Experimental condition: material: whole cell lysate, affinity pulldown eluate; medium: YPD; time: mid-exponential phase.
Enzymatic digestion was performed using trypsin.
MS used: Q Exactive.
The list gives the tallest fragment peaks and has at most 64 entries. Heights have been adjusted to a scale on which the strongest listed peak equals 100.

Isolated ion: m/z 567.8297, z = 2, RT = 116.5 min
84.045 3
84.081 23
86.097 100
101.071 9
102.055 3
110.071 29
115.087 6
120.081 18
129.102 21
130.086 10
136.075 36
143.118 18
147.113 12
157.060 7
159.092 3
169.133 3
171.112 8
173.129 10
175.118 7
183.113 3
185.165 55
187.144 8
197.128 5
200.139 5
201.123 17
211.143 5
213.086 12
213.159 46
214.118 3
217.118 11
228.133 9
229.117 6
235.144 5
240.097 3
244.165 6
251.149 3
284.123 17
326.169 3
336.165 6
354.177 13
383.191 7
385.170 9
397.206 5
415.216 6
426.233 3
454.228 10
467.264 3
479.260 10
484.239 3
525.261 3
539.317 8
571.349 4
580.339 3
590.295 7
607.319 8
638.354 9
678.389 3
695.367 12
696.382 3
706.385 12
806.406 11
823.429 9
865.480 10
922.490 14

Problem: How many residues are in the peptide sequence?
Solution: 10 residues long.

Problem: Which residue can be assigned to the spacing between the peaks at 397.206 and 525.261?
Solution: The step is 128.055; glutamine (Q) has residue mass 128.059 and matches it.

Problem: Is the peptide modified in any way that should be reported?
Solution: None to report.

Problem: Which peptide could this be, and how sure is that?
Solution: GLVNIIQSYK - confident

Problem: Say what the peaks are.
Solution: {"84.05": "imm Q-NH3", "84.08": "imm K-NH3", "86.10": "imm L/I", "101.07": "imm Q", "129.10": "y1-H2O", "130.09": "y1-NH3", "136.08": "imm Y", "143.12": "a2", "147.11": "y1", "171.11": "b2", "397.21": "y3", "525.26": "y4", "539.32": "y9++", "638.35": "y5", "865.48": "y7"}

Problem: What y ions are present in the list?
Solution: y1, y3, y4, y5, y7 and y9.

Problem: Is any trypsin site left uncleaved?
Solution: Count: 0.

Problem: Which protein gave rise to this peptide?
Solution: Homeostatic regulator of DAG (CRM2, Q12275), residues 1092 to 1101.